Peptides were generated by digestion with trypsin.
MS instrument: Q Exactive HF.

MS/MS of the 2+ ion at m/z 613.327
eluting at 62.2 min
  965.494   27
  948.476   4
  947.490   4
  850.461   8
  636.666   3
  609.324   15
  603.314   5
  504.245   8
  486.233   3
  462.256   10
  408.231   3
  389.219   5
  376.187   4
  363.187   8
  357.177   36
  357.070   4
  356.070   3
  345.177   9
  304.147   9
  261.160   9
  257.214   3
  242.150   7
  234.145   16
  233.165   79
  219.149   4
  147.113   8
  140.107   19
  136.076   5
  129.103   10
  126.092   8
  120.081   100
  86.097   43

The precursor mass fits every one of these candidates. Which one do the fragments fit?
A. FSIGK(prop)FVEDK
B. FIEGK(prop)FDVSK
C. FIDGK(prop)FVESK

Answer: C
Matched b and y ion counts: 1 for A, 4 for B and 9 for C.

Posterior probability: 0.90
Interpreted peaks: 147.113 y1 +K, 234.145 y2 +S, 363.187 y3 +E, 462.256 y4 +V, 609.324 y5 +F, 850.461 y7 +GK(prop), 965.494 y8 +D, 261.160 b2 +FI, 376.187 b3 +D, 129.103 y1-H2O, 345.177 y3-H2O, 947.490 y8-H2O, 948.476 y8-NH3, 233.165 a2, 242.150 int(GK(prop)), 357.177 int(DGK(prop)), 389.219 int(GK(prop)F), 504.245 int(DGK(prop)F), 86.097 imm. L/I, 120.081 imm. F